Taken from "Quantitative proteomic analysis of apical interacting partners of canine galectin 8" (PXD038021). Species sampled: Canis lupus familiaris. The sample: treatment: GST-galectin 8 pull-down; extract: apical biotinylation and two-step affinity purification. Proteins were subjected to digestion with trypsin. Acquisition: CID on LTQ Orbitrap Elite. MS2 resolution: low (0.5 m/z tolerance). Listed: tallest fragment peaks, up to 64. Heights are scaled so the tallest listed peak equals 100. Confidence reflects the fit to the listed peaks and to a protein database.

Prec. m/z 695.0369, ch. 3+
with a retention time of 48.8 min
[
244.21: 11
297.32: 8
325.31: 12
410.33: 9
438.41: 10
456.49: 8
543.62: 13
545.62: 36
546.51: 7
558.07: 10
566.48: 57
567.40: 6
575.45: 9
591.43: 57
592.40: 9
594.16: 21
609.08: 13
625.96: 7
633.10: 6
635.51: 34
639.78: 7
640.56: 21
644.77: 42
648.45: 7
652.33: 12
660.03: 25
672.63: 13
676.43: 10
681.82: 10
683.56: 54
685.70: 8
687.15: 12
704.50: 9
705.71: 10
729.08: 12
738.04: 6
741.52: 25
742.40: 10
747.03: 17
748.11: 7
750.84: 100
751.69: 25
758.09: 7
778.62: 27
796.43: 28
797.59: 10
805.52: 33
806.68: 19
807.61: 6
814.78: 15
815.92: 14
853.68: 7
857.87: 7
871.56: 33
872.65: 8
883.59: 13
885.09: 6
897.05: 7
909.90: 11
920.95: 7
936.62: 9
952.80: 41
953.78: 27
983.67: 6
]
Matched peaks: y5 591.43, y6 704.50, y7 805.52, y8 952.80, y9++ 545.62, y10++ 594.16, y11++ 644.77, y13++ 750.84, y14++ 814.78, y14+++ 543.62, y16++ 920.95, y17+++ 652.33, b2 244.21, b4 456.49, b7 796.43, b10++ 566.48, b11++ 639.78, b13++ 747.03, b3-H2O 325.31, b13-H2O++ 738.04, y5 isotope 592.40, b7 isotope 797.59, y7 isotope 806.68, y8 isotope 953.78
Peptide call: ENVLKPDTPHFTLPFTAR (confidence 0.99)
Mods: none | Molecular formula: C96H147N25O27 | Monoisotopic mass: 2082.0898 Da | Intensity explained: 53% | Bond coverage: 11 of 17 | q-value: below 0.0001 | Neutral mass: 2082.089 Da